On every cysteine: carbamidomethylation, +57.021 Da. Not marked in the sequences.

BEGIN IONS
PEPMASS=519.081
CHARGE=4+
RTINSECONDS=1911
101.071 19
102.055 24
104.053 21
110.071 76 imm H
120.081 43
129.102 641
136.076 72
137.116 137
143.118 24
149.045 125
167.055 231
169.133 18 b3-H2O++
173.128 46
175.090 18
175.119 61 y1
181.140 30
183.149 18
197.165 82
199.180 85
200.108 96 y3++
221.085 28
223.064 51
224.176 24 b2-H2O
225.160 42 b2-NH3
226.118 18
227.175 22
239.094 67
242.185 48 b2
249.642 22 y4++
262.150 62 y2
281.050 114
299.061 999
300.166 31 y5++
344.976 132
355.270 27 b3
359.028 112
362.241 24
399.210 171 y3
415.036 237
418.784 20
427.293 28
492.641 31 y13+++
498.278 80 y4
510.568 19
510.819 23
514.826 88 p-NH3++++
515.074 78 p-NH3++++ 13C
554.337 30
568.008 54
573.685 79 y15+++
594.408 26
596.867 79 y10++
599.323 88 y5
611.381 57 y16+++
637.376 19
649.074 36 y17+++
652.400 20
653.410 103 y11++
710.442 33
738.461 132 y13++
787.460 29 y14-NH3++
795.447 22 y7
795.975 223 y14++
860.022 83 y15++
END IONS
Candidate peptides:
- KLIKDGLIIRKPVTVHSR	very high
PTMs: none
Calculated monoisotopic mass: 2072.2946 Da
Intensity explained: 34%
Source protein: Large ribosomal subunit protein eL19 (RPL19, P84098)
Location: 43-60
Order not shown by the fragments: G6-L7, I9-K11, P12-V13

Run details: organism=Homo sapiens. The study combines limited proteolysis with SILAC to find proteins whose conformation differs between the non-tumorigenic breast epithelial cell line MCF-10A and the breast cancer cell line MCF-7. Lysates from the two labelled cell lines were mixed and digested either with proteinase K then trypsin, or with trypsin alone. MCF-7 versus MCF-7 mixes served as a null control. Protein digestion was performed with trypsin. Peptides were fragmented with HCD.